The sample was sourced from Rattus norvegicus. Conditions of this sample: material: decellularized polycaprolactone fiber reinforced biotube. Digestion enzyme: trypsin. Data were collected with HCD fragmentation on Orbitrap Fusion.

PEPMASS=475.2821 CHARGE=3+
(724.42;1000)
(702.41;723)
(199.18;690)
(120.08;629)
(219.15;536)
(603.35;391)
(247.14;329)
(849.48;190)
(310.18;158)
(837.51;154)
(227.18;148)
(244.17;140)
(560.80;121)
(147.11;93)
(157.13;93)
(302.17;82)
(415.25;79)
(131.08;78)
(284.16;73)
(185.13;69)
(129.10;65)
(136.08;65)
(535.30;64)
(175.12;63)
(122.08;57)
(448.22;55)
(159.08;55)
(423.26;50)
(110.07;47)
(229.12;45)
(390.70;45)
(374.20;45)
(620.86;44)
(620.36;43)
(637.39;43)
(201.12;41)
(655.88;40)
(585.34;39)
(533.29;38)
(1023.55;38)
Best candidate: LAAVYEHAVILPK
Confidence: 65%
Lower-ranked matches: anything else (confidence 35%)
Measured neutral mass: 1422.824 Da
Matched peaks: [(244.17, "y2"), (147.11, "y1"), (157.13, "a2"), (185.13, "b2"), (129.10, "y1-18"), (136.08, "Imm-Y"), (535.30, "y9^2+"), (110.07, "Imm-H"), (620.86, "y11^2+ iso1"), (620.36, "y11^2+"), (655.88, "y12^2+")]